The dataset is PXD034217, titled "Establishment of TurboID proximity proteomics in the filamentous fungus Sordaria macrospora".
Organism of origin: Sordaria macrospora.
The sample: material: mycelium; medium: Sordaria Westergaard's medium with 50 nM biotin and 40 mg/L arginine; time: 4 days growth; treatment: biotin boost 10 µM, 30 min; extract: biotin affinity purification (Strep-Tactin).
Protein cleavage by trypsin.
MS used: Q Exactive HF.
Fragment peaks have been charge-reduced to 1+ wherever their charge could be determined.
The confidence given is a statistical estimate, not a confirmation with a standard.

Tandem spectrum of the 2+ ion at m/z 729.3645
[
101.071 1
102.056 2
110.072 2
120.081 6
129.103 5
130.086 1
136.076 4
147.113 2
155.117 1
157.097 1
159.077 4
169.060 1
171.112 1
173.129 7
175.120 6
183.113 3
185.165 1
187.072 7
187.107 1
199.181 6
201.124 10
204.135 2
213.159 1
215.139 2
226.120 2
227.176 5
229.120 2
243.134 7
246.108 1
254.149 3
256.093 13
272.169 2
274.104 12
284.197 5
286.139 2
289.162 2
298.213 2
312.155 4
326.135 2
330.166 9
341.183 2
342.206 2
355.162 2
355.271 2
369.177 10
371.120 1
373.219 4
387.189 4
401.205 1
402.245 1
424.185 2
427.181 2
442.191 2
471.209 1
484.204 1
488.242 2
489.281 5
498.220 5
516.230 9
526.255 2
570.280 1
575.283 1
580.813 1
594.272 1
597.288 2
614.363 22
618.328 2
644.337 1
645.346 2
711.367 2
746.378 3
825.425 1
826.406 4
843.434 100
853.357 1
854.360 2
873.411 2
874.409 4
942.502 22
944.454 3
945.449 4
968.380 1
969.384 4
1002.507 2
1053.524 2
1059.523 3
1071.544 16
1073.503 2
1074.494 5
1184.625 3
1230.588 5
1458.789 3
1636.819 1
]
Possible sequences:
* DASLEVPQESLNR (0.99)
Modified residues: none
Elemental formula: C60H100N18O24
Intensity explained: 66%
Backbone bonds with an ion: 11 of 12
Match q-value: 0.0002
Neutral mass: 1456.714 Da
Peak labels: 843.43 = y7; 942.50 = y8; 1071.54 = y9; 256.09 = b3-H2O; 274.10 = b3; 369.18 = b4-H2O; 201.12 = int. SL; 516.23 = b5; 330.17 = int. SLE; 243.13 = int. LE; 187.07 = b2; 173.13 = int. SL-CO; 175.12 = y1; 498.22 = b5-H2O; 489.28 = y4; 387.19 = b4; 826.41 = y7-NH3; 312.16 = int. SLE-H2O; 159.08 = a2; 183.11 = int. SL-H2O; 1184.63 = y10; 746.38 = y6; 597.29 = b6-H2O; 229.12 = int. EV; 618.33 = y5; 215.14 = int. LE-CO; 355.16 = int. PQE; 226.12 = int. PQ; 1053.52 = y9-H2O; 289.16 = y2; 442.19 = int. PQES; 102.06 = imm E; 169.06 = b2-H2O; 101.07 = imm Q; 825.43 = y7-H2O; 401.21 = int. ASLE; 402.25 = y3; 246.11 = a3